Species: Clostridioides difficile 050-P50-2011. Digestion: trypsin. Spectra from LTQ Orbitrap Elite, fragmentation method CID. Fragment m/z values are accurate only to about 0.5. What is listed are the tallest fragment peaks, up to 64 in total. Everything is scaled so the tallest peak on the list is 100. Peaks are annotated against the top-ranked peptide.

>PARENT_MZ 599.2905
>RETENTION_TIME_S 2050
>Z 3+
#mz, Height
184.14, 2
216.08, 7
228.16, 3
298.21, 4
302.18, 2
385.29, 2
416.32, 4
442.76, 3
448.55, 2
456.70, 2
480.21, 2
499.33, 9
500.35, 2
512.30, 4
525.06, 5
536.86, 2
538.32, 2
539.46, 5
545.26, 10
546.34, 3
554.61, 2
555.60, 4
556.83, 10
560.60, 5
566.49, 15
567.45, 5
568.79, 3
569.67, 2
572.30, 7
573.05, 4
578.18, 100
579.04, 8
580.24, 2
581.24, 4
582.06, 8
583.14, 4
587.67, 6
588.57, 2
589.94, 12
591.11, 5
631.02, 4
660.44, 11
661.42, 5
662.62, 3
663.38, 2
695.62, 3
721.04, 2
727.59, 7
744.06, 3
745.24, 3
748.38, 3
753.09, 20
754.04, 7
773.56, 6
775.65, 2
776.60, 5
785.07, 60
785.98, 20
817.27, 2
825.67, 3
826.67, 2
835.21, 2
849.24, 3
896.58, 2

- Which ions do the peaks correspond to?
  228.16 = b2; 416.32 = y3; 545.26 = y4; 546.34 = y4 isotope; 566.49 = y13+++; 660.44 = y5; 661.42 = y5 isotope; 748.38 = b6; 773.56 = y6; 785.07 = y12++

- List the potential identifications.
  - VKDEM[Oxidation]EM[Oxidation]QLDELRK | 0.99

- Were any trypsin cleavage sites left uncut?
  2, namely after K2 and R13.

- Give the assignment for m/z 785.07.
  That peak, m/z 785.07, is y12++: the last 12 residues (DEMEMQLDELRK), charge 2+.